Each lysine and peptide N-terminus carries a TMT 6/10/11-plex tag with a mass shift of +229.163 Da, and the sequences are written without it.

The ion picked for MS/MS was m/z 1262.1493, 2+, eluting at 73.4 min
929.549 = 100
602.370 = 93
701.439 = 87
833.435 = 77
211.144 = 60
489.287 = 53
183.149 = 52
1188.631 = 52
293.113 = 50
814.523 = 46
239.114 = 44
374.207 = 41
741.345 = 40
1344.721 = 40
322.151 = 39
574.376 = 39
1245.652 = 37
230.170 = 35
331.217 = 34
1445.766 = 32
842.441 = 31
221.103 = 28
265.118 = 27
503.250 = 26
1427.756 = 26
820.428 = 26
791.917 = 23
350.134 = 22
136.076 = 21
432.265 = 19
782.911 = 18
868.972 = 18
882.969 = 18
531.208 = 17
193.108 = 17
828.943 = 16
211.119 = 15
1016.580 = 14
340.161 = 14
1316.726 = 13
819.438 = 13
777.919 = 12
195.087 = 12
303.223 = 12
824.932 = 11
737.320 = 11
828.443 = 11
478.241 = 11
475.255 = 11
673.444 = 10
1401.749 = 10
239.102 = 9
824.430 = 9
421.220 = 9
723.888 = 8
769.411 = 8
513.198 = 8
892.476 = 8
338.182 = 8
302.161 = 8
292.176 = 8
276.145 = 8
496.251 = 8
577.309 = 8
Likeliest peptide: TTGIVLDSGDGVTHTVPIYEGY, 99%
Modified residues: only the fixed ones
Elemental formula: C110[13C]4H176N25[15N]O38
Mass error: +3.8 ppm
Backbone bonds with an ion: 17 of 21
Termini: one end was not made by the enzyme
Fragment ions:
929.549	b7
602.370	b4
701.439	b5
833.435	b15-H2O++
211.144	int(PI)
489.287	b3
183.149	int(PI-CO)
1188.631	b10
293.113	int(YE)
814.523	b6
239.114	int(TH)
374.207	int(PIY)
741.345	y6
1344.721	b12
322.151	int(THT-H2O)
574.376	a4
1245.652	b11
230.170	intact tag
331.217	b1
1445.766	b13
842.441	b15++
221.103	int(TH-H2O)
265.118	int(YE-CO)
503.250	int(PIYE)
1427.756	b13-H2O
791.917	b14++
350.134	y3-H2O
136.076	immonium Y
432.265	b2
782.911	b14-H2O++
882.969	b16-H2O++
531.208	y4
211.119	int(TH-CO)
1016.580	b8
340.161	int(THT)
1316.726	a12
303.223	a1
673.444	a5
239.102	y2
513.198	y4-H2O
338.182	int(VTH)

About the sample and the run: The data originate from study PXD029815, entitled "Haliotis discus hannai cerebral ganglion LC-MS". Species of origin: Haliotis discus hannai. Conditions of this sample: run type: fraction series; material: cerebral ganglion; time of day: 00:00 (group D) and 12:00 (group L) mixed in TMT set. Cleaved with trypsin. Instrument: LTQ FT; fragmentation: HCD.